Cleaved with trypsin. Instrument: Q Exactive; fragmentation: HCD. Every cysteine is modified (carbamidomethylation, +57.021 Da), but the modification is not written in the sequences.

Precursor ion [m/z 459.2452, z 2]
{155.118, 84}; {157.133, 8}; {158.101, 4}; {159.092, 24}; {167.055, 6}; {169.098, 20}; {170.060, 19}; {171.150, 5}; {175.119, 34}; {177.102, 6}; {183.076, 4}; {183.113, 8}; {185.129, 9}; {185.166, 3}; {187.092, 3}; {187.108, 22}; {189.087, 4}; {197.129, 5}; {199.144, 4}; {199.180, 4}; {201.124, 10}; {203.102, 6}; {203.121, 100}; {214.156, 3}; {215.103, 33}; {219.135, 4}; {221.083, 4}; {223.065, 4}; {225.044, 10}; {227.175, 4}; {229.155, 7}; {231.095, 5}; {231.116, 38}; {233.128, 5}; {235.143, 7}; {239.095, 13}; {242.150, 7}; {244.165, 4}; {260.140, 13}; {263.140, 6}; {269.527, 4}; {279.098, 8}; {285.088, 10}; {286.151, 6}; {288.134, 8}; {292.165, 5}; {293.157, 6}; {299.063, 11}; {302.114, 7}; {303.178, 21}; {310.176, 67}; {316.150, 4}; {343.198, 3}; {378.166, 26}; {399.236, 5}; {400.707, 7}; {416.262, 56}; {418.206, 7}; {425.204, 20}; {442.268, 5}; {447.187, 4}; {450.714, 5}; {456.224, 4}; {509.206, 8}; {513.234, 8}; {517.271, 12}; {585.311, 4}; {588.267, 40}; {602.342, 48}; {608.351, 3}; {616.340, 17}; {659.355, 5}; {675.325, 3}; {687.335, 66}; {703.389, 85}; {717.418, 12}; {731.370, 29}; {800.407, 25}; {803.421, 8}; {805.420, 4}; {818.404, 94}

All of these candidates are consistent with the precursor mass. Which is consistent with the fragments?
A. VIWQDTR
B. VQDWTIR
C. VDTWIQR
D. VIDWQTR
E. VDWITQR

C, VDTWIQR.

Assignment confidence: very high
Annotated peaks:
- imm(W), 159.092
- y1, 175.119
- a2, 187.108
- b2, 215.103
- y2-NH3, 286.151
- y4-NH3^2, 293.157
- y2, 303.178
- b3, 316.150
- y3-NH3, 399.236
- y6-H2O^2, 400.707
- y3, 416.262
- y4-NH3, 585.311
- y4, 602.342
- y5, 703.389
- y6-H2O, 800.407